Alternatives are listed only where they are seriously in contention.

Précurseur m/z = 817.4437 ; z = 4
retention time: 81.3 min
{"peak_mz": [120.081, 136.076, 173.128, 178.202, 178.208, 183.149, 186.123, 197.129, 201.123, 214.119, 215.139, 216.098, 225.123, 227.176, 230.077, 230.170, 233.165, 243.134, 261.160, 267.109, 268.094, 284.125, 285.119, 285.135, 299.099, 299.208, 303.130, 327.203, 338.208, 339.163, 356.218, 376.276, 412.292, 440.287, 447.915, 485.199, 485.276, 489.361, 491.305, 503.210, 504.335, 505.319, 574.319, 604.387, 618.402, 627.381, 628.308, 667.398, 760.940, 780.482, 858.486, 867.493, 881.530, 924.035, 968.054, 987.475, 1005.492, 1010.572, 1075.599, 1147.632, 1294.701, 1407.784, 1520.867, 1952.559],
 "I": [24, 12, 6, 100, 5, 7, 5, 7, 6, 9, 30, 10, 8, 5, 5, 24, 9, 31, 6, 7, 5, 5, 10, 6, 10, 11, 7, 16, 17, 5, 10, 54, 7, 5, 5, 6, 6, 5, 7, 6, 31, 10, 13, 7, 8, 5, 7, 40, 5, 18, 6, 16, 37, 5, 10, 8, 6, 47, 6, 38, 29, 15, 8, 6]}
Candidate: ELLFSVDNSISQSIGGVILFHETLYQK[TMT6plex], probability 99%
Molecular formula: C147[13C]4H237N34[15N]O45 | Calculated mass: 3265.7437 Da | Precursor mass error: +0.6 ppm | Backbone bonds with an ion: 15 of 26 | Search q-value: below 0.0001 | Species: Mus musculus | Measured neutral mass: 3265.746 Da | Residues whose order the peaks leave open: E1-L2, F4-S9, I10-S13, G15-V17
Fragment ions: 120.081 [Imm-F]; 136.076 [Imm-Y]; 173.128 [int(SI-CO)]; 201.123 [int(SI)]; 214.119 [int(GGV)]; 215.139 [a2]; 216.098 [int(SQ)]; 225.123 [b2-H2O]; 227.176 [int(LL)]; 230.077 [int(DN)]; 230.170 [intact tag]; 233.165 [int(LF-CO)]; 243.134 [b2]; 261.160 [int(LF)]; 267.109 [int(HE)]; 285.119 [int(SQS-H2O)]; 285.135 [int(FH)]; 303.130 [int(SQS)]; 327.203 [int(IGGV)]; 338.208 [b3-H2O]; 356.218 [b3]; 376.276 [y1]; 485.276 [b4-H2O]; 504.335 [y2]; 574.319 [y7^2]; 667.398 [y3]; 760.940 [y10^2]; 780.482 [y4]; 858.486 [y13-H2O^2]; 867.493 [y13^2]; 881.530 [y5]; 924.035 [y14^2]; 987.475 [b9-H2O]; 1005.492 [b9]; 1010.572 [y6]; 1147.632 [y7]; 1294.701 [y8]; 1407.784 [y9]; 1520.867 [y10]

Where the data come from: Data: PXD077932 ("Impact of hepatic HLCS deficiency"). Organism: Mus musculus. Conditions of this sample: run type: fraction series; material: liver; genotype: Hlcs floxed; time: 24 h fasted; tmt mix: eGFP-injected control and iCre-injected Hlcs liver knockout; fraction: 13. Peptides were generated by digestion with trypsin. Fragment spectra were generated by HCD and measured on Orbitrap Fusion Lumos.